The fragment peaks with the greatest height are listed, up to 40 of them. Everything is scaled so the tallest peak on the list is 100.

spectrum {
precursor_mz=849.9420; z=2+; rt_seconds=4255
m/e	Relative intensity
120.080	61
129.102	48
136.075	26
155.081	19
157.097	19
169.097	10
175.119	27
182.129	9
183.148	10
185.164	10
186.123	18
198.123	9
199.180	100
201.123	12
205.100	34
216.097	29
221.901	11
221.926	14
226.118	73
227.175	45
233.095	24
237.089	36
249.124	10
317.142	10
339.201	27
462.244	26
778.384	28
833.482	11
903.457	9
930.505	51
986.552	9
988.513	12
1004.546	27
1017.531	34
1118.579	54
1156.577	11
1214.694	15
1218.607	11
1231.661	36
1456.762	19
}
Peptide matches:
#1 LISQTGPVHAPIFTMS, more likely than not
Observed mass: 1697.869 Da
Explained peaks: 120.08 -> imm F, 199.18 -> a2, 227.18 -> b2, 237.09 -> y2, 317.14 -> internal SQT, 1004.55 -> b10, 1156.58 -> y11, 1214.69 -> b12

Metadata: Organism of origin: Mus musculus. Sample details: material: male germ cells; fraction: fraction 5. Protease for the digest: trypsin. Fragmentation by HCD; spectra measured on Q Exactive HF.